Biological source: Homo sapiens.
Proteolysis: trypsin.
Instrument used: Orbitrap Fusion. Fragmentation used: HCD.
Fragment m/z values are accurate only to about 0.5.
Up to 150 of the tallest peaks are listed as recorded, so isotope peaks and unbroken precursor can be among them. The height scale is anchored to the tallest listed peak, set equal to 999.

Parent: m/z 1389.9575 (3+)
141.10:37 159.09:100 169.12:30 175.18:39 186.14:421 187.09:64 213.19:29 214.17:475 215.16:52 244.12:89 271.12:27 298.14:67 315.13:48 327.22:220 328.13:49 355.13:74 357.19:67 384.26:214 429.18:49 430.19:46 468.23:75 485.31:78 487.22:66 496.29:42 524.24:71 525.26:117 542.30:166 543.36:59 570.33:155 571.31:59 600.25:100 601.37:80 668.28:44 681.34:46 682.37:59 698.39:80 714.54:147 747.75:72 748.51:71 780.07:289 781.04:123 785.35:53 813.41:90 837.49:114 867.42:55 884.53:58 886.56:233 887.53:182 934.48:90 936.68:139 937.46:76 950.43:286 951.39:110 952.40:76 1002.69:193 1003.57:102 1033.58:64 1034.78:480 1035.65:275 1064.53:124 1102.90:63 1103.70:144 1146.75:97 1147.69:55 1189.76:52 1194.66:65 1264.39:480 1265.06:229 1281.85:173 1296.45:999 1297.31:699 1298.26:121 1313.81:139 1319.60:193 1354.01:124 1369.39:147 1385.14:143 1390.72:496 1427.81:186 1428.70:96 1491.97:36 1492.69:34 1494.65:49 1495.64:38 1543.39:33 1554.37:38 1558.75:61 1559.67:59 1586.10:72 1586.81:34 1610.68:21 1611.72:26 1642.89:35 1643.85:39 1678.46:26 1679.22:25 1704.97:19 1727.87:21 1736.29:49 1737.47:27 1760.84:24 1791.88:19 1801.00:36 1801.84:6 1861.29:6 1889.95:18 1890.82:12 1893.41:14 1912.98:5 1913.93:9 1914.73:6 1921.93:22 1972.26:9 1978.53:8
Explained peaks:
1296.45 → y24^2
1034.78 → y19^2
214.17 → b2
186.14 → a2
780.07 → y14^2
950.43 → y9
327.22 → b3
384.26 → b4
542.30 → a5
570.33 → b5
714.54 → y13^2
936.68 → y17^2
1354.01 → y25^2
1064.53 → y10
837.49 → y15^2
951.39 → y9 M+1
159.09 → imm(W)
1146.75 → y21^2
813.41 → b7
698.39 → b6
1558.75 → y14
571.31 → b5 M+1
884.53 → b8
867.42 → b8-NH3
681.34 → b6-NH3
668.28 → y6
175.18 → y1
1491.97 → y27^2
1642.89 → y30^2
Match: NVLGWQDANSTEFDPTTSHPVVVDMPEHNPGQM(+15.99)GGTMR
Certainty: fair, 65%
Other candidates: NVLGWQDANSTEFDPTTSHPVVVDMPEHNPGQMGGTM(+15.99)R (speculative, 30%)